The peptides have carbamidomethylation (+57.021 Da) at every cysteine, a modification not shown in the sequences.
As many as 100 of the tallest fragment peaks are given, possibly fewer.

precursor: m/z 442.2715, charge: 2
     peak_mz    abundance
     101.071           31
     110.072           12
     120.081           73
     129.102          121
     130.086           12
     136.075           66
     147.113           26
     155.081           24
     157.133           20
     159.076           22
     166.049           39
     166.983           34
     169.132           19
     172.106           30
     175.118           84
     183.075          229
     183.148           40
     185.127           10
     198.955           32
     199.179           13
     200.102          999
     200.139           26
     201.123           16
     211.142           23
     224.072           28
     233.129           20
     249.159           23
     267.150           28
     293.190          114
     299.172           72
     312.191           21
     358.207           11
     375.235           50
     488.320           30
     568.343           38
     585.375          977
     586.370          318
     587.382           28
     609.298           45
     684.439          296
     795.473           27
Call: AQVPITVR
Confidence in the match: 99%
Formula: C39H70N12O11
Theoretical neutral mass: 882.5287 Da
Bonds covered: 5 of 7
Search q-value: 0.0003
Protein match: Acetoin:2,6-dichlorophenolindophenol oxidoreductase subunit beta (acoB, O34591)
Residues: 122-129
Protein's organism: Bacillus subtilis
Order not fixed by the main ion series: A1-Q2, T6-V7
Ions assigned:
mz,ion
175.118,y_1
375.235,y_3
488.320,y_4
585.375,y_5
293.190,y_5(2+)
684.439,y_6
200.102,b_2
299.172,b_3
358.207,y_3-NH3
568.343,y_5-NH3
795.473,y_7-NH3
183.075,b_2-NH3
172.106,a_2
201.123,int(TV)
312.191,int(PIT)
101.071,Imm-Q

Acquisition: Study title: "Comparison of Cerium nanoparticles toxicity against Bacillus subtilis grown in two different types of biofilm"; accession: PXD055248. The sample analysed here came from Bacillus subtilis. Cell pellets lysed in urea/CTAB buffer, proteins embedded in photopolymerised polyacrylamide plugs, reduced, alkylated, in-gel trypsin digestion; nanoLC C18 (nanoACQUITY) coupled to Q Exactive Plus, positive mode, top-10 data-dependent HCD. Sample conditions: strain: NCIB3610. Peptides were generated by digestion with trypsin.